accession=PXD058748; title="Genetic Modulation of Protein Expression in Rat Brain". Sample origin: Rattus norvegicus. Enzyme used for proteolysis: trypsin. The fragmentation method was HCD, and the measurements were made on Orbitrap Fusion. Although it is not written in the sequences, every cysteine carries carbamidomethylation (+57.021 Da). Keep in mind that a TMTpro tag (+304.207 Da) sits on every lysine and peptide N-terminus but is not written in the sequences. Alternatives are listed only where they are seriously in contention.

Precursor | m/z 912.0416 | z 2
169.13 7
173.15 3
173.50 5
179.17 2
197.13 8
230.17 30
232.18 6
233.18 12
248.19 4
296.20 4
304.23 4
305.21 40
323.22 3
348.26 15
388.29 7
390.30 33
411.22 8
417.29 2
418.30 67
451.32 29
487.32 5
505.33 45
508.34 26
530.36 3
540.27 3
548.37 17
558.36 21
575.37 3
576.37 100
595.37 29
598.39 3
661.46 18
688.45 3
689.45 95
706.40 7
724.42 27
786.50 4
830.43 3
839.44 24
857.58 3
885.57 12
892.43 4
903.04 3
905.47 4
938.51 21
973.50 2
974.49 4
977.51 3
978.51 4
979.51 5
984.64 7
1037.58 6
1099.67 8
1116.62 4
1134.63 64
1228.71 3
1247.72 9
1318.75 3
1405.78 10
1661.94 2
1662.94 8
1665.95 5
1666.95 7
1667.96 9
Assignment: ISALPVVDESGK
ID confidence: 0.99
Other candidates: -
Modifications: only the fixed ones; Elemental formula: C69[13C]14H141N15[15N]4O25; Theoretical neutral mass: 1822.0697 Da; Error: -0.6 ppm; Matched intensity: 82%; Bond coverage: 11 of 11; Residues whose order the peaks leave open: none
What each peak is: {"internal PV-CO": 169.13, "internal PV": 197.13, "internal PVV": 296.20, "whole tag": 305.21, "a1": 390.30, "internal PVVD": 411.22, "b1": 418.30, "y1": 451.32, "b2-H2O": 487.32, "b2": 505.33, "y2": 508.34, "internal PVVDE": 540.27, "a3": 548.37, "b3-H2O": 558.36, "b3": 576.37, "y3": 595.37, "a4": 661.46, "b4": 689.45, "y4-H2O": 706.40, "y4": 724.42, "b5": 786.50, "y5": 839.44, "a6": 857.58, "b6": 885.57, "parent-H2O 2+": 903.04, "y6": 938.51, "b7": 984.64, "y7": 1037.58, "b8": 1099.67, "y8-H2O": 1116.62, "y8": 1134.63, "b9": 1228.71, "y9": 1247.72, "y10": 1318.75, "y11": 1405.78}